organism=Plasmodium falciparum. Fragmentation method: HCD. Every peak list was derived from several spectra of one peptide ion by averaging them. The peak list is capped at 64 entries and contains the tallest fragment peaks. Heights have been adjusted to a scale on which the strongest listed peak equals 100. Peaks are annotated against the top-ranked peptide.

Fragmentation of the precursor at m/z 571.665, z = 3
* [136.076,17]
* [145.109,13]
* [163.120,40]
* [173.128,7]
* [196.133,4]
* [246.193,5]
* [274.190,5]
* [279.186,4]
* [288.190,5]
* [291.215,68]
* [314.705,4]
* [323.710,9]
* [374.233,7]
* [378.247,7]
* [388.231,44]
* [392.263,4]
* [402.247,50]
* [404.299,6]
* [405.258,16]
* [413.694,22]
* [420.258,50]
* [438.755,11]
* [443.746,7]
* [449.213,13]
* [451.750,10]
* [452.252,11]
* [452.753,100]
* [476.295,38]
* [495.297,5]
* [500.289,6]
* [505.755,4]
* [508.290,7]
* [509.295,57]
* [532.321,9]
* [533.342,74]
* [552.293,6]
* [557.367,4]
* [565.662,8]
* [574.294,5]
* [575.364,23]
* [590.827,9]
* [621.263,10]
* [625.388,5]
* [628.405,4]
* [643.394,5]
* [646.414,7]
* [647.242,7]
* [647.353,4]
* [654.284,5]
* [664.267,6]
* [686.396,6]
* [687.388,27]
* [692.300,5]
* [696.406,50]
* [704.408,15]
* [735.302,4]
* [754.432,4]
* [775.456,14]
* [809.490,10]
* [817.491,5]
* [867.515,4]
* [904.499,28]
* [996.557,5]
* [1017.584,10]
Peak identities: [(291.22, "y1"), (420.26, "y2"), (533.34, "y3"), (696.41, "y4"), (809.49, "y5"), (288.19, "b3²⁺"), (646.41, "b4"), (323.71, "b4²⁺"), (775.46, "b5"), (388.23, "b5²⁺"), (904.50, "b6"), (452.75, "b6²⁺"), (1017.58, "b7"), (509.30, "b7²⁺"), (590.83, "b8²⁺"), (274.19, "y1-NH3"), (402.25, "y2-H2O"), (557.37, "b3-H2O"), (279.19, "b3-H2O²⁺"), (628.41, "b4-H2O"), (314.71, "b4-H2O²⁺"), (443.75, "b6-H2O²⁺"), (500.29, "b7-H2O²⁺"), (565.66, "precursor-H2O³⁺"), (136.08, "imm(Y)"), (145.11, "intact tag")]
Leading candidate: [+144.1021]-K[+144.1021]ASAEELYIEK[+144.1021]
Probability correct: 99%
Other possibilities: none close
Share of listed intensity explained: 64%
Backbone bonds with an ion: 8 of 10
Residues whose order the peaks leave open: K1-S3